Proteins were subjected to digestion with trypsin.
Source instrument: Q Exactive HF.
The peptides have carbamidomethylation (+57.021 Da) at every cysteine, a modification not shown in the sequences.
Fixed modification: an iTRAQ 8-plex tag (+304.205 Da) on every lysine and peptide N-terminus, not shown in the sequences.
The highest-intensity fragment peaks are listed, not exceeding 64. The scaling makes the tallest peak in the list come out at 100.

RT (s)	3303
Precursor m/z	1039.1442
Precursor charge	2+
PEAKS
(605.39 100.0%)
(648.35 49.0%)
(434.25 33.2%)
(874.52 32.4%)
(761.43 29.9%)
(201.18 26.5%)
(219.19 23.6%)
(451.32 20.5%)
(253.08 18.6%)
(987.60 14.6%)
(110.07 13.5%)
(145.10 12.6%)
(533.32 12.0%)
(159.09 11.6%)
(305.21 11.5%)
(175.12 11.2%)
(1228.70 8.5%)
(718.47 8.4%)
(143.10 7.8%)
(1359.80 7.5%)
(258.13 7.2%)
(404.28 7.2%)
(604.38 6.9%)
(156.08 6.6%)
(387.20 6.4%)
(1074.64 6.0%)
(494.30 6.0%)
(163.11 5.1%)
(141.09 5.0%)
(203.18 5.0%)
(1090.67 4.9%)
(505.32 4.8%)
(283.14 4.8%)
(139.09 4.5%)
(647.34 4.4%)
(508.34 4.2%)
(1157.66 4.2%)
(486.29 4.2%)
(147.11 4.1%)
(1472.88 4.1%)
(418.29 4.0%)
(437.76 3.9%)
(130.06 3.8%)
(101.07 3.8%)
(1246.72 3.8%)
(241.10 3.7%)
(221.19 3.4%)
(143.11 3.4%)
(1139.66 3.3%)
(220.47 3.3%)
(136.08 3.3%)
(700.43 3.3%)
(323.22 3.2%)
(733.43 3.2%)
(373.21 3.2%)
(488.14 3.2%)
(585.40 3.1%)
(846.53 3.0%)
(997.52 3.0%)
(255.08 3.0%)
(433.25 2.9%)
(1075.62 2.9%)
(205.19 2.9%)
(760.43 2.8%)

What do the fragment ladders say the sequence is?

The precursor at m/z 1039.1442 with charge 2+ has a neutral mass of 2076.274 Da.

The y-ion series, read from the C-terminus, with a start of 19.018 (water plus a proton):
y1 451.32: +432.30 = K(+304.21)
y2 508.34: +57.02 = G
y3 605.39: +97.05 = P
y4 718.47: +113.08 = L/I
y 1090.67: +372.20 = an unassigned stretch
Taking the last y ion from MH+ leaves 986.61 = an unassigned stretch

b series (read from the N-terminus; start 1.007, a proton):
b1 434.25: +433.24 = E with the terminal +304.21
b2 533.32: +99.07 = V
b3 648.35: +115.03 = D
b4 761.43: +113.08 = L/I
b5 874.52: +113.09 = L/I
b6 987.60: +113.08 = L/I
b7 1074.64: +87.04 = S
b9 1246.72: +172.08 = a gap that could be A + T
b10 1359.80: +113.08 = L/I
b11 1472.88: +113.08 = L/I
From the final b ion to the whole peptide (MH+ minus water): 586.39 = an unassigned stretch

Partial sequence: EVDLLLS[gap 172.08]LLPGK. Each L may be isoleucine.

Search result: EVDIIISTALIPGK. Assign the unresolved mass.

172.08 = TA (calculated 172.085)
The whole peptide comes to 2076.266 Da, against 2076.274 measured.

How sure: near certain
Interpreted peaks: [(373.21, "internal ISTA"), (434.25, "b1"), (451.32, "y1"), (505.32, "a2"), (508.34, "y2"), (533.32, "b2"), (605.39, "y3"), (648.35, "b3"), (718.47, "y4"), (733.43, "a4"), (761.43, "b4"), (846.53, "a5"), (874.52, "b5"), (987.60, "b6"), (1074.64, "b7"), (1090.67, "y8"), (1157.66, "b8-H2O"), (1228.70, "b9-H2O"), (1246.72, "b9"), (1359.80, "b10"), (1472.88, "b11")]